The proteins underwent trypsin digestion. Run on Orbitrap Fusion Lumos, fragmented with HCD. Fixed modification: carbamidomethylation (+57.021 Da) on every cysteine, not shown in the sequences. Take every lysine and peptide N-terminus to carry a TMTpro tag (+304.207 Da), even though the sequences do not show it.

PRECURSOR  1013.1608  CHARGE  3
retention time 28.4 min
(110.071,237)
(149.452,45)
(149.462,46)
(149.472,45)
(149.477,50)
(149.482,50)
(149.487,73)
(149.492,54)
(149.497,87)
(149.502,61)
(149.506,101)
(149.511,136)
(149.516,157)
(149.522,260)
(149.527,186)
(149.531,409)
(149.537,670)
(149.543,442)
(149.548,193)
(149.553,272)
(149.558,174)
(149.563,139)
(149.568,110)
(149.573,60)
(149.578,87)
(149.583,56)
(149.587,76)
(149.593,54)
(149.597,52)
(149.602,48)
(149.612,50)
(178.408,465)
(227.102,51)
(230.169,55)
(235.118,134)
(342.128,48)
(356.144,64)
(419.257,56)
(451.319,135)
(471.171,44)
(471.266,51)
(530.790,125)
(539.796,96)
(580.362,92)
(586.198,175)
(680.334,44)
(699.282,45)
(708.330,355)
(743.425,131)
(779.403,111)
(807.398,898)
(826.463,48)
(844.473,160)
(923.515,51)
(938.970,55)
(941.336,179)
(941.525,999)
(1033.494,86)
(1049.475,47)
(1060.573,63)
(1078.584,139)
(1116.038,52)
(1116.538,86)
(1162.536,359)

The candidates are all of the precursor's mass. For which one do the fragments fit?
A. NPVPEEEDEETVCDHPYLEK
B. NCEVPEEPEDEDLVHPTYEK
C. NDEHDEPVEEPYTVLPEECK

Which one? B, NCEVPEEPEDEDLVHPTYEK.

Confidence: 99%
Identified fragments: 451.319 y1, 580.362 y2, 743.425 y3, 844.473 y4, 941.525 y5, 471.266 y5^2, 1078.584 y6, 539.796 y6^2, 1116.038 y16^2, 419.257 b1, 708.330 b3, 807.398 b4, 1033.494 b6, 1162.536 b7, 826.463 y4-H2O, 923.515 y5-H2O, 1060.573 y6-H2O, 530.790 y6-H2O^2, 680.334 a3, 779.403 a4, 227.102 internal-PE, 235.118 internal-HP, 342.128 internal-PED, 356.144 internal-PEE, 471.171 internal-EPED, 586.198 internal-PEDED, 699.282 internal-PEDEDL, 110.071 imm. H, 1116.538 y16^2 isotope